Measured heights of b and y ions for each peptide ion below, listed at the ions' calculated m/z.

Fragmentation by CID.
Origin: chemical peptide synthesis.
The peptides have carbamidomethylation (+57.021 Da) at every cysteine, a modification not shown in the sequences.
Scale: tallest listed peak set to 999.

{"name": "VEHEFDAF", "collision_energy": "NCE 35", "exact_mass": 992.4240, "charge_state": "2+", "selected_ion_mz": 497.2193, "masses": [166.086, 229.118, 237.123, 321.648, 352.150, 366.177, 379.161, 383.164, 414.680, 495.220, 628.261, 642.288, 757.315, 765.320, 828.352, 894.363], "heights": [350, 5, 101, 1, 18, 28, 7, 1, 109, 1, 8, 68, 185, 12, 999, 4], "assignment": ["y1", "b2", "y2", "b5²⁺", "y3", "b3", "b6²⁺", "y6²⁺", "b7²⁺", "b4", "y5", "b5", "b6", "y6", "b7", "y7"]}

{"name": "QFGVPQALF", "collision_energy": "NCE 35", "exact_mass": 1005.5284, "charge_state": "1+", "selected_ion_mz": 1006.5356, "masses": [279.170, 333.156, 350.207, 432.224, 478.266, 529.277, 575.319, 657.336, 674.387, 728.373, 731.409, 841.457, 878.477], "heights": [1, 5, 3, 9, 4, 18, 999, 29, 15, 93, 47, 444, 13], "assignment": ["y2", "b3", "y3", "b4", "y4", "b5", "y5", "b6", "y6", "b7", "y7", "b8", "y8"]}

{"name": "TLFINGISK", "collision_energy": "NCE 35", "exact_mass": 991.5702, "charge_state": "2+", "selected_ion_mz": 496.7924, "masses": [147.113, 215.139, 234.145, 316.192, 347.229, 362.207, 389.727, 404.250, 446.269, 475.292, 518.293, 589.334, 631.377, 646.356, 759.440, 778.446, 846.472, 891.530], "heights": [3, 220, 18, 1, 3, 74, 101, 27, 26, 32, 78, 19, 163, 1, 11, 999, 8, 5], "assignment": ["y1", "b2", "y2", "y6²⁺", "y3", "b3", "y7²⁺", "y4", "y8²⁺", "b4", "y5", "b5", "y6", "b6", "b7", "y7", "b8", "y8"]}

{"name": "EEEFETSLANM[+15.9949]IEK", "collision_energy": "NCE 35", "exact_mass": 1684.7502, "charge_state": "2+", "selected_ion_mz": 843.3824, "masses": [259.092, 276.155, 388.135, 389.239, 461.239, 511.763, 535.203, 536.275, 576.284, 649.818, 650.318, 664.246, 714.340, 721.355, 765.294, 778.861, 834.439, 852.326, 921.471, 965.410, 1022.519, 1036.447, 1150.490, 1151.561, 1297.525, 1298.630, 1410.609, 1427.672, 1539.652, 1556.715], "heights": [14, 20, 51, 47, 2, 6, 24, 92, 12, 24, 423, 86, 184, 588, 92, 285, 999, 17, 367, 109, 394, 139, 38, 206, 32, 113, 41, 22, 74, 1], "assignment": ["b2", "y2", "b3", "y3", "y8²⁺", "y9²⁺", "b4", "y4", "y10²⁺", "y11²⁺", "y5", "b5", "y12²⁺", "y6", "b6", "y13²⁺", "y7", "b7", "y8", "b8", "y9", "b9", "b10", "y10", "b11", "y11", "b12", "y12", "b13", "y13"]}

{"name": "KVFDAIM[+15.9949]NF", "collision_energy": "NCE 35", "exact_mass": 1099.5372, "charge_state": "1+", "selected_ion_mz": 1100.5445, "masses": [375.239, 427.165, 490.266, 540.249, 561.303, 611.286, 674.387, 726.313, 821.423, 873.381, 935.466, 972.450], "heights": [34, 150, 460, 77, 185, 124, 999, 70, 425, 136, 588, 76], "assignment": ["b3", "y3", "b4", "y4", "b5", "y5", "b6", "y6", "b7", "y7", "b8", "y8"]}

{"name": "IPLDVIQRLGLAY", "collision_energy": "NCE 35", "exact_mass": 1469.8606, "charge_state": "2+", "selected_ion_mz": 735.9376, "masses": [211.144, 253.118, 324.228, 346.708, 366.202, 423.224, 439.255, 467.279, 468.287, 516.814, 524.829, 536.308, 538.324, 574.327, 609.882, 630.869, 645.401, 651.408, 679.396, 692.409, 779.466, 820.468, 933.552, 935.567, 1032.620, 1048.651, 1105.673, 1147.647, 1218.757, 1260.731, 1289.794, 1357.784], "heights": [31, 125, 47, 1, 39, 78, 211, 6, 147, 11, 112, 124, 398, 3, 507, 21, 756, 182, 879, 563, 205, 748, 999, 559, 405, 601, 521, 492, 361, 325, 58, 75], "assignment": ["b2", "y2", "b3", "y6²⁺", "y3", "y4", "b4", "y8²⁺", "b8²⁺", "y9²⁺", "b9²⁺", "y5", "b5", "y10²⁺", "b11²⁺", "y11²⁺", "b12²⁺", "b6", "y12²⁺", "y6", "b7", "y7", "y8", "b8", "y9", "b9", "b10", "y10", "b11", "y11", "b12", "y12"]}

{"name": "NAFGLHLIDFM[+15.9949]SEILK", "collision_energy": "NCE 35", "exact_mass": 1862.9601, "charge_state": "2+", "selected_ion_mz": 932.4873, "masses": [333.156, 373.281, 390.177, 433.748, 491.261, 502.324, 503.261, 556.289, 564.795, 589.356, 638.313, 640.320, 681.360, 681.829, 736.391, 737.902, 746.350, 753.404, 766.413, 802.893, 839.947, 859.435, 866.488, 875.466, 883.459, 981.515, 998.486, 1111.570, 1128.584, 1224.654, 1275.619, 1361.713, 1362.651, 1474.797, 1491.694, 1531.819, 1604.778, 1678.887, 1717.862], "heights": [37, 158, 85, 18, 9, 42, 119, 24, 17, 142, 64, 570, 376, 376, 344, 246, 260, 785, 339, 240, 955, 170, 778, 259, 999, 812, 831, 917, 189, 743, 156, 713, 432, 78, 116, 126, 225, 23, 131], "assignment": ["b3", "y3", "b4", "b8²⁺", "b9²⁺", "y4", "b5", "y9²⁺", "b10²⁺", "y5", "b11²⁺", "b6", "y11²⁺", "b12²⁺", "y6", "y12²⁺", "b13²⁺", "b7", "y13²⁺", "b14²⁺", "y14²⁺", "b15²⁺", "b8", "y15²⁺", "y7", "b9", "y8", "y9", "b10", "y10", "b11", "y11", "b12", "y12", "b13", "y13", "b14", "y14", "b15"]}